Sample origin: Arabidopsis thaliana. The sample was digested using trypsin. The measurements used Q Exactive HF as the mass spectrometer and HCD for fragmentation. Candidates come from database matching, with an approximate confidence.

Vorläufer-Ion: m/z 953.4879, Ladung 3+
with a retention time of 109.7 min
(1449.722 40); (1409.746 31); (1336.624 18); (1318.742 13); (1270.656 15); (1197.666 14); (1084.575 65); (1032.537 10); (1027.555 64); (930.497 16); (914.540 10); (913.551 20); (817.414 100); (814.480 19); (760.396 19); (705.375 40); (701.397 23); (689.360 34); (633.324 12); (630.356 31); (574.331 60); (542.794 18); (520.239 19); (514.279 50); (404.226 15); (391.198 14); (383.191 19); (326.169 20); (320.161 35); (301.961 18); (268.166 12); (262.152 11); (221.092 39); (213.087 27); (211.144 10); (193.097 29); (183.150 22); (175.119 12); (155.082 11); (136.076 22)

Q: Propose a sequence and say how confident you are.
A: GYVAEIYGAHFQLPDLGPIGAN[+0.9840]GLAASR
Reliability: 99%

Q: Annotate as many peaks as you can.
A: 175.119 [y1]; 262.152 [y2]; 404.226 [y4]; 574.331 [y6]; 689.360 [y7]; 760.396 [y8]; 817.414 [y9]; 930.497 [y10]; 1027.555 [y11]; 514.279 [y11^2+]; 1084.575 [y12]; 542.794 [y12^2+]; 1197.666 [y13]; 1409.746 [y15]; 705.375 [y15^2+]; 221.092 [b2]; 320.161 [b3]; 391.198 [b4]; 520.239 [b5]; 633.324 [b6]; 1336.624 [b12]; 1449.722 [b13]; 193.097 [a2]; 155.082 [int(GP)]; 183.150 [int(LP-CO)]; 211.144 [int(LP)]; 213.087 [int(PD)]; 268.166 [int(LGP)]; 326.169 [int(LPD)]; 383.191 [int(PDLG)]; 136.076 [imm(Y)]

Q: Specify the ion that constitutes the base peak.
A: Ion: y9. m/z: 817.414. Corresponds to the last 9 residues (GANGLAASR), charge 1+.

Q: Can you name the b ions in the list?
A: b2, b3, b4, b5, b6, b12 and b13.

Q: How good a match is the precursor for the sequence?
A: Theoretical m/z 953.4872; mass error +0.7 ppm.

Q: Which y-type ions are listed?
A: y1, y2, y4, y6, y7, y8, y9, y10, y11, y12, y13 and y15.